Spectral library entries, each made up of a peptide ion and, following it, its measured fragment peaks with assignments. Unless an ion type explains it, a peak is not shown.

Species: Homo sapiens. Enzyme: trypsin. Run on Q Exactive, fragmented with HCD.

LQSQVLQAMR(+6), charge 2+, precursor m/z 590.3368
104.0535/6 "imm. M"
181.1400/13 "y1"
225.1243/16 "b2-NH3"
242.1507/37 "b2"
315.1647/5 "SQV internal"
383.2173/9 "y3"
511.2766/13 "y4"
524.7866/12 "y9-H2O 2+"
624.3593/39 "y5"
723.4255/22 "y6"
851.4969/22 "y7"
938.5195/100 "y8"
Conf.: high

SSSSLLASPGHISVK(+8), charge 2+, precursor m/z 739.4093
110.0719/16 "imm. H"
155.1272/25 "y1"
175.0710/16 "b2"
201.1234/16 "SL internal"
244.0934/23 "b3-H2O"
288.1570/11 "SSL internal"
314.2080/14 "SLL internal"
331.1245/28 "b4-H2O"
341.2267/25 "y3"
444.2093/30 "b5-H2O"
492.2537/13 "PGHIS internal"
648.3920/16 "y6"
745.4463/80 "y7"
832.4781/85 "y8"
903.5132/100 "y9"
1016.5955/78 "y10"
Conf.: high